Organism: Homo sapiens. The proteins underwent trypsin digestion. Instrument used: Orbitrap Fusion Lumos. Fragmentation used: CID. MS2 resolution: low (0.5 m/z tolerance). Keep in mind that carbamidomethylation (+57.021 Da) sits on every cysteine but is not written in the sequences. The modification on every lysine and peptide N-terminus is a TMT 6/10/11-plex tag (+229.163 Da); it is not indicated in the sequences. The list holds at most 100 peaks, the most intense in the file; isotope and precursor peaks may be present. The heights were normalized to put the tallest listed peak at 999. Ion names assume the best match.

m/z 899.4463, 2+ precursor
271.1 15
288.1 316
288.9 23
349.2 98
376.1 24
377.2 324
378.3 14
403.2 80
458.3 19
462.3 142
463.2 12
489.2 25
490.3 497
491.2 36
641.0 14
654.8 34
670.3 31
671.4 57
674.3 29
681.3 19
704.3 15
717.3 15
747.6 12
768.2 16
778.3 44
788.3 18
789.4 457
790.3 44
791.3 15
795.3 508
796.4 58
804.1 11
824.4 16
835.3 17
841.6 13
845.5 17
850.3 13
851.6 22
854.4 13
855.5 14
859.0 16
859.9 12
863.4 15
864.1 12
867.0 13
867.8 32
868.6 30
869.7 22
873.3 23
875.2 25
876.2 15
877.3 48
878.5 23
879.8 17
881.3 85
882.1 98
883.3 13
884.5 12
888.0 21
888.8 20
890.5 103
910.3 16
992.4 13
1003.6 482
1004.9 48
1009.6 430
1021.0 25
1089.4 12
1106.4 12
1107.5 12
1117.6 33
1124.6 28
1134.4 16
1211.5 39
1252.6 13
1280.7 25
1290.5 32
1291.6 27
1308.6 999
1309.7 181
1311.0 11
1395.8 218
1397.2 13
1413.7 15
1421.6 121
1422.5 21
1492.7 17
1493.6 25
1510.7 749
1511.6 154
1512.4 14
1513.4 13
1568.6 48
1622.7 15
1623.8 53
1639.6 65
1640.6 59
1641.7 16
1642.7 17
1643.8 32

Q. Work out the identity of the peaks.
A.
288.1	y2
403.2	y3
795.3	y6
1009.6	y8
1124.6	y9
1211.5	y10
1308.6	y11
654.8	y11++
1421.6	y12
377.2	b1
490.3	b2
674.3	b4
789.4	b5
1003.6	b7
1117.6	b8
1280.7	b9
1395.8	b10
1510.7	b11
1623.8	b12
778.3	y6-NH3
1290.5	y11-H2O
349.2	a1
462.3	a2
890.5	parent-H2O++
378.3	b1 isotope
491.2	b2 isotope
790.3	b5 isotope
796.4	y6 isotope
1309.7	y11 isotope
1422.5	y12 isotope
1511.6	b11 isotope

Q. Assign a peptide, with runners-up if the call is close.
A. FIPSDVDNYDDIR
Estimated probability: 0.99
Alternative assignments: none

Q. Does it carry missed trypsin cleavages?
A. No.

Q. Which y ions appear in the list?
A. y2, y3, y6, y8, y9, y10, y11 and y12.

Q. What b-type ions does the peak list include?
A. b1, b2, b4, b5, b7, b8, b9, b10, b11 and b12.

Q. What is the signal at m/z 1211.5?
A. m/z 1211.5: y10, the last 10 residues (SDVDNYDDIR), charge 1+.